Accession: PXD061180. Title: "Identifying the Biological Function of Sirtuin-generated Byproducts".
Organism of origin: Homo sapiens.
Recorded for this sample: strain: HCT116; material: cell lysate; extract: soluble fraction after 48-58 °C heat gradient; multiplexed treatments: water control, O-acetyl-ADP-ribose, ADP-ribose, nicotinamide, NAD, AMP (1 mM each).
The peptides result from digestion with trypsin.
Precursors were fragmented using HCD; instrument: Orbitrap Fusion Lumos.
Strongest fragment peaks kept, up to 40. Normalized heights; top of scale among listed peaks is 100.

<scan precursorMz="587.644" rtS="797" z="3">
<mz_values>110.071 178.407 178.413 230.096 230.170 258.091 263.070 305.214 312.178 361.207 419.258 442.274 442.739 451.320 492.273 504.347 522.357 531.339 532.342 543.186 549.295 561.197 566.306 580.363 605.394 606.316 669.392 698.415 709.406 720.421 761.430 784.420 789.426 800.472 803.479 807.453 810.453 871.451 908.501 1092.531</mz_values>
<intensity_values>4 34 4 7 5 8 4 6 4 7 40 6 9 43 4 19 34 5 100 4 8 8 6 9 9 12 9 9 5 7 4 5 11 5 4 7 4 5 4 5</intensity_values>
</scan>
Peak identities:
y1 451.320
y2 522.357
y3 669.392
y4 784.420
y5 871.451
b1 419.258
b2 532.342
b4 789.426
b7 1092.531
y3-CH4SO 605.394
y4-CH4SO 720.421
y5-CH4SO 807.453
y6-CH4SO 908.501
a2 504.347
a4 761.430
internal PC(+57.02)-CO 230.096
internal PC(+57.02) 258.091
internal DM(+15.99) 263.070
internal PC(+57.02)TSD 561.197
tag ion 305.214
Interpretation: (+304.21)-NIPC(+57.02)TSDM(+15.99)AK(+304.21) (99%)
Modified residues: a TMTpro tag on the N-terminus, carbamidomethylation on C4, oxidation on M8 and a TMTpro tag on K10
Protein match: Protein transport protein Sec24C (SEC24C, P53992)
Position in protein: 380-389